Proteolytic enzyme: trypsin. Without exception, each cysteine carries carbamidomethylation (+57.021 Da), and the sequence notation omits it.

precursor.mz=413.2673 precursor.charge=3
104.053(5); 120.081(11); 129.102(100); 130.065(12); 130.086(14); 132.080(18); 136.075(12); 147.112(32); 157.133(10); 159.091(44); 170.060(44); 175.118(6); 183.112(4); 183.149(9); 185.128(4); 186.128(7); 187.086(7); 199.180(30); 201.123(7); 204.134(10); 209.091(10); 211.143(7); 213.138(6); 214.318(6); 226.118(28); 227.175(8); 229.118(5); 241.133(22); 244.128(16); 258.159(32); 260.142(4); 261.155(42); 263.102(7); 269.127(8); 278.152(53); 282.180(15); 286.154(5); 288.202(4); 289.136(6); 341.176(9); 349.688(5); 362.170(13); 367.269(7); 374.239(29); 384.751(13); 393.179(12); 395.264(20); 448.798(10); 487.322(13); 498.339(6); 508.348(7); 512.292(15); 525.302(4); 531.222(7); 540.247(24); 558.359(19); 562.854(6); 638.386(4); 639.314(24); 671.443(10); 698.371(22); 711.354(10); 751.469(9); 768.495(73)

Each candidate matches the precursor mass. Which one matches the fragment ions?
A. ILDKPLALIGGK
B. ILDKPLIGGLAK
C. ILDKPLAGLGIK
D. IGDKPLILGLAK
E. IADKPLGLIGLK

A (ILDKPLALIGGK). How many b and y ions match? 13 for A, 8 for B, 10 for C, 2 for D and 5 for E.

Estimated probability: 99%
Annotation:
129.10 → y1-H2O+
768.50 → y8+
261.16 → y3+
147.11 → y1+
199.18 → a2+
374.24 → y4+
395.26 → internal PLAL
558.36 → y6+
244.13 → y3-NH3+
282.18 → internal PLA
130.09 → y1-NH3+
487.32 → y5+
384.75 → y8++
204.13 → y2+
671.44 → y7+
448.80 → y9++
751.47 → b7+
227.18 → b2+
508.35 → internal PLALI
562.85 → y11++